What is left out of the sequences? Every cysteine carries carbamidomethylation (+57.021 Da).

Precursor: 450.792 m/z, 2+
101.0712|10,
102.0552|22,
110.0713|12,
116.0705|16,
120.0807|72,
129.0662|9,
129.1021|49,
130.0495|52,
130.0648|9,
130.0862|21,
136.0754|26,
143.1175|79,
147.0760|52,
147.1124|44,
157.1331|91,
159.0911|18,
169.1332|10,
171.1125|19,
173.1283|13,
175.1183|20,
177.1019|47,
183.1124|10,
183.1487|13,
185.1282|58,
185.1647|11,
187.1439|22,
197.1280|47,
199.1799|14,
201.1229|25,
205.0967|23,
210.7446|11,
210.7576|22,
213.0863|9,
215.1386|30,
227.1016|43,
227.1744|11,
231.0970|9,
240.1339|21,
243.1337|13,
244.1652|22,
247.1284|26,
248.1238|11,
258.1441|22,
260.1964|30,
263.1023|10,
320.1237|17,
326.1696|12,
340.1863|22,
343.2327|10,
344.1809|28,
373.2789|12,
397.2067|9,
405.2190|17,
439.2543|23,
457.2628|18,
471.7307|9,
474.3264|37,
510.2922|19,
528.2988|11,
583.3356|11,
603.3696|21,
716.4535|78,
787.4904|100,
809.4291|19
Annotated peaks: y_1 +K (147.1124), y_2 +L (260.1964), y_3 +L (373.2789), y_4 +T (474.3264), y_5 +E (603.3696), y_6 +L (716.4535), y_7 +A (787.4904), b_2 +IA (185.1282), b_5 +LET (528.2988), y_1-18 (129.1021), y_1-17 (130.0862), b_5-18 (510.2922), a_2 (157.1331), internal LET-18 (326.1696), internal LET (344.1809), internal LETL (457.2628), imm(E) (102.0552)
Match: IALETLLK
Confidence in the match: confident, 99%
Other candidates: nothing close
PTMs: none
Formula: C42H77N9O12
Intensity explained: 39%
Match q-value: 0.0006

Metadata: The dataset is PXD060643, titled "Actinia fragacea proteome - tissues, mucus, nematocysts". The sample originates from Actinia fragacea. For digestion, trypsin was used. Instrument | Q Exactive HF.